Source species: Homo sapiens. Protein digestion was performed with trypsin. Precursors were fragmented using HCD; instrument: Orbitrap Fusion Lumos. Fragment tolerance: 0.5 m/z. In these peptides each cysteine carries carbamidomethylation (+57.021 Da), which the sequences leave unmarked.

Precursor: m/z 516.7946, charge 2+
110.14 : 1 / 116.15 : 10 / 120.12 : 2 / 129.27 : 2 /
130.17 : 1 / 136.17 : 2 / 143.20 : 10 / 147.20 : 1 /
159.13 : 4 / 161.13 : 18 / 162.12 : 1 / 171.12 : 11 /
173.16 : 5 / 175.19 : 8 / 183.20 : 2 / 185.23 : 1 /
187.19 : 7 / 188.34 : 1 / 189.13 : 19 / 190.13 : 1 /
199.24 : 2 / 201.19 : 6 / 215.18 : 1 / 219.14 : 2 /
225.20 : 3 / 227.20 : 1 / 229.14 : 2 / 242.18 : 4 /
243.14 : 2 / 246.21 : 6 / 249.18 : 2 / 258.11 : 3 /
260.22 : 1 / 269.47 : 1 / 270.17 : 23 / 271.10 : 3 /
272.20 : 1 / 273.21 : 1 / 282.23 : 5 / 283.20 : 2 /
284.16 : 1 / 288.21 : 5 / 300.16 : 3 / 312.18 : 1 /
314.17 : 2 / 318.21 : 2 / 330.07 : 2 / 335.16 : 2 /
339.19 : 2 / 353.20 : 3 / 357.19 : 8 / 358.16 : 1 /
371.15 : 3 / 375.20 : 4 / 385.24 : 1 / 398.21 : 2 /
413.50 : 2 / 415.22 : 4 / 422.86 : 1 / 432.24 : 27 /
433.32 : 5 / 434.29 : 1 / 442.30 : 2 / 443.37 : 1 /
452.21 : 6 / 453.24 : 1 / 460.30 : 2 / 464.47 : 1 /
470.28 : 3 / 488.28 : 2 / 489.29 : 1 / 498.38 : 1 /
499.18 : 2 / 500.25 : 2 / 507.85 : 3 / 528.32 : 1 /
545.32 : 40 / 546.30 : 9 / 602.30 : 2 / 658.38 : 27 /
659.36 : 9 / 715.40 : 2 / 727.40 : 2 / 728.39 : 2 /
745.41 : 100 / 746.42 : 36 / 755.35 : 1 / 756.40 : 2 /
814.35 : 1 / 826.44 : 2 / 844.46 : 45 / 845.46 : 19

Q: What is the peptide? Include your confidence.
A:
* STVSLIWAR (90%)
* SAEKEISLR (5%)
The evidence is split between these peptides.

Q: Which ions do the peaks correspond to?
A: 745.41 -> y(6) | 844.46 -> y(7) | 545.32 -> y(4) | 746.42 -> y(6) M+1 | 432.24 -> y(3) | 658.38 -> y(5) | 270.17 -> b(3)-H2O | 845.46 -> y(7) M+1 | 189.13 -> b(2) | 161.13 -> a(2) | 171.12 -> b(2)-H2O | 546.30 -> y(4) M+1 | 659.36 -> y(5) M+1 | 175.19 -> y(1) | 357.19 -> b(4)-H2O | 246.21 -> y(2) | 288.21 -> b(3) | 433.32 -> y(3) M+1 | 415.22 -> y(3)-NH3 | 159.13 -> immonium W | 375.20 -> b(4) | 470.28 -> b(5)-H2O | 507.85 -> p-H2O++ | 727.40 -> y(6)-H2O | 358.16 -> b(4)-H2O M+1

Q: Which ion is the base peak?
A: The annotation at m/z 745.41 is y(6), which stands for the last 6 residues (SLIWAR), charge 1+.

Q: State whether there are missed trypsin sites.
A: No.

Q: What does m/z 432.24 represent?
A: mz=432.24; ion=y(3); description=the last 3 residues (WAR), charge 1+

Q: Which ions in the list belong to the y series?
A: y1, y2, y3, y4, y5, y6 and y7.